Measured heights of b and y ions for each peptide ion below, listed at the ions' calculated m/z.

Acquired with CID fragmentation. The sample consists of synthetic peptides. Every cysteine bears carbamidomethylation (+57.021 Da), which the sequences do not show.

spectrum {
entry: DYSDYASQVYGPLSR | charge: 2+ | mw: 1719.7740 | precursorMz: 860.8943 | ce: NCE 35
262.151/3 y2
279.098/1 b2
366.130/2 b3
472.288/33 y4
481.157/3 b4
529.309/100 y5
620.820/2 y11 2+
644.220/9 b5
678.333/2 y12 2+
692.373/96 y6
715.257/23 b6
721.849/7 y13 2+
791.441/35 y7
802.289/7 b7
803.381/3 y14 2+
919.500/13 y8
930.348/16 b8
1006.532/38 y9
1029.416/67 b9
1077.569/23 y10
1192.479/65 b10
1240.632/7 y11
1249.501/27 b11
1355.659/3 y12
1442.691/2 y13
1459.638/7 b13
1546.670/3 b14
}

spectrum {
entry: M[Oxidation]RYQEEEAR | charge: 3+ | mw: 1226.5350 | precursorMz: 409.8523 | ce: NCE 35
175.119/16 y1
188.103/3 y3 2+
234.107/1 b3 2+
246.156/41 y2
252.624/13 y4 2+
298.136/62 b4 2+
304.144/10 b2
317.146/11 y5 2+
362.658/100 b5 2+
375.199/77 y3
381.175/16 y6 2+
427.179/43 b6 2+
462.707/16 y7 2+
467.207/11 b3
491.700/14 b7 2+
504.241/80 y4
527.219/6 b8 2+
540.757/13 y8 2+
595.266/24 b4
633.284/61 y5
724.308/10 b5
761.342/4 y6
853.351/3 b6
}

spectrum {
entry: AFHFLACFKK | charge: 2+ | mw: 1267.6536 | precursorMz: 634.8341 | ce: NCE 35
275.208/2 y2
356.172/22 b3
422.276/3 y3
457.252/1 y7 2+
503.240/12 b4
525.781/100 y8 2+
561.781/1 b9 2+
582.307/10 y4
599.315/9 y9 2+
616.324/13 b5
653.344/19 y5
687.361/9 b6
766.428/34 y6
847.392/7 b7
913.496/47 y7
994.460/11 b8
1050.555/6 y8
1122.555/9 b9
}

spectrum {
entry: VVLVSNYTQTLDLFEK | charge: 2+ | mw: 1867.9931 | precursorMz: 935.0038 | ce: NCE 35
276.155/8 y2
312.228/18 b3
411.297/24 b4
423.224/48 y3
498.329/8 b5
536.308/34 y4
612.372/11 b6
651.335/77 y5
729.859/9 y12 2+
764.419/31 y6
775.435/32 b7
779.393/18 y13 2+
835.935/67 y14 2+
865.467/54 y7
876.483/18 b8
885.470/2 y15 2+
993.525/36 y8
1004.541/18 b9
1094.573/100 y9
1105.589/12 b10
1218.673/22 b11
1257.636/40 y10
1333.700/17 b12
1371.679/41 y11
1446.784/24 b13
1458.711/97 y12
1557.780/23 y13
1593.852/14 b14
1670.864/5 y14
1722.895/6 b15
}

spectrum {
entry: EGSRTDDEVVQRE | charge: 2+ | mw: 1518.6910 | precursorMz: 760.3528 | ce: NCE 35
304.162/4 y2
380.203/1 y6 2+
381.157/6 b7 2+
430.204/7 b4
432.220/7 y3
445.678/4 b8 2+
495.212/4 b9 2+
531.252/13 b5
608.776/11 b11 2+
623.805/6 y10 2+
630.357/55 y5
646.279/71 b6
667.321/9 y11 2+
686.826/100 b12 2+
695.831/61 y12 2+
874.427/72 y7
890.349/20 b8
989.417/24 b9
1088.485/15 b10
1090.501/5 y9
1216.544/8 b11
}

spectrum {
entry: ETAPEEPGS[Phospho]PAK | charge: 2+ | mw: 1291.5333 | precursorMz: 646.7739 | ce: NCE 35
302.135/4 b3
315.203/5 y3
447.684/10 y8 2+
482.201/3 y4
496.210/100 y9 2+
528.230/3 b5
531.729/30 y10 2+
539.223/4 y5
582.253/2 y11 2+
636.275/59 y6
657.273/3 b6
765.318/12 y7
894.360/1 y8
991.413/31 y9
1062.450/5 y10
1146.435/4 b11
}

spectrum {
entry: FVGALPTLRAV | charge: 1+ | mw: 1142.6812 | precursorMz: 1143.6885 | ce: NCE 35
345.224/1 y3
458.309/2 y4
488.287/4 b5
559.356/2 y5
656.409/16 y6
686.387/8 b7
769.493/13 y7
799.471/7 b8
840.530/9 y8
897.552/7 y9
955.572/100 b9
996.620/8 y10
1026.609/96 b10
}

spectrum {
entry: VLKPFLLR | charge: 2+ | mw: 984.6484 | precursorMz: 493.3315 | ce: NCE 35
175.119/3 y1
213.160/4 b2
288.203/2 y2
323.208/2 y5 2+
341.255/2 b3
387.255/54 y6 2+
401.287/2 y3
438.307/2 b4
443.797/7 y7 2+
548.355/3 y4
645.408/100 y5
698.460/1 b6
773.503/15 y6
811.544/2 b7
}

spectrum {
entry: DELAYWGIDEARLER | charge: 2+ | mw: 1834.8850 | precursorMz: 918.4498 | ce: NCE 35
358.161/4 b3
417.246/2 y3
429.198/4 b4
529.783/2 y9 2+
592.261/3 b5
622.823/4 y10 2+
644.384/8 y5
704.354/6 y11 2+
739.873/5 y12 2+
773.426/35 y6
778.341/4 b6
796.415/25 y13 2+
835.362/4 b7
860.936/100 y14 2+
888.453/6 y7
948.446/4 b8
1058.559/5 y9
1063.473/2 b9
1244.638/3 y10
1419.654/3 b12
1532.738/1 b13
1661.781/11 b14
}

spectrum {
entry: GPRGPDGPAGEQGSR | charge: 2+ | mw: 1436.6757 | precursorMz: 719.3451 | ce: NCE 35
311.183/3 b3
429.707/1 y9 2+
447.231/6 y4
564.257/1 y12 2+
580.284/91 b6
633.295/2 y6
642.308/5 y13 2+
801.385/2 y8
805.395/2 b9
858.406/100 y9
991.459/6 b11
1070.486/1 y11
1127.508/6 y12
}